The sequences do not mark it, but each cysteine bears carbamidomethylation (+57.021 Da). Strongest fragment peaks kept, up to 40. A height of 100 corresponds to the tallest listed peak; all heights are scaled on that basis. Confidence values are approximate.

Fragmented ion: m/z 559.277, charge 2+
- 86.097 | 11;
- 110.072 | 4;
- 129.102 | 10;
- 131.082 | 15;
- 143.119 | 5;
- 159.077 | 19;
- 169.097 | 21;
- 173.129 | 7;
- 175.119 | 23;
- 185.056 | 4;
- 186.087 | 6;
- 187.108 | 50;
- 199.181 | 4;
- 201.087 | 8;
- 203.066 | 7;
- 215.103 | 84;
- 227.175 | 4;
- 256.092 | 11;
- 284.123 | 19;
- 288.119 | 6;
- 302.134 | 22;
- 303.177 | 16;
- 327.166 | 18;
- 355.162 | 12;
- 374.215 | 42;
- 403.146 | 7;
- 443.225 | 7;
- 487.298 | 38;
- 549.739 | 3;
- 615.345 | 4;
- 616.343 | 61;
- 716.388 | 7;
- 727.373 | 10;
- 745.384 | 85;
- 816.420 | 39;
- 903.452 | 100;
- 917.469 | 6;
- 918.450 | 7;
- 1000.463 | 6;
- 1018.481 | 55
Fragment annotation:
| m/z | ion |
|---|---|
| 175.119 | y1 |
| 303.177 | y2 |
| 374.215 | y3 |
| 487.298 | y4 |
| 616.343 | y5 |
| 745.384 | y6 |
| 816.420 | y7 |
| 903.452 | y8 |
| 1018.481 | y9 |
| 215.103 | b2 |
| 302.134 | b3 |
| 727.373 | y6-H2O |
| 443.225 | y8-H2O 2+ |
| 1000.463 | y9-H2O |
| 284.123 | b3-H2O |
| 355.162 | b4-H2O |
| 187.108 | a2 |
| 131.082 | int SA-CO |
| 159.077 | int SA |
| 185.056 | int DS-H2O |
| 201.087 | int AE |
| 203.066 | int DS |
| 288.119 | int SAE |
| 403.146 | int DSAE |
| 86.097 | imm L/I |
Plausible peptides:
1. VDSAEELAQR | 99%
PTMs: none; Monoisotopic mass: 1116.5411 Da; Explained intensity: 87%; Cleavages seen: 9 of 9; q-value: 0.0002; Measured neutral mass: 1116.539 Da

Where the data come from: Sample source (organism): Methylocystis hydrogenophila. Conditions of this sample: strain: SC2; material: cells. The peptides come from proteins digested with trypsin. The experiment used Q Exactive as its mass spectrometer.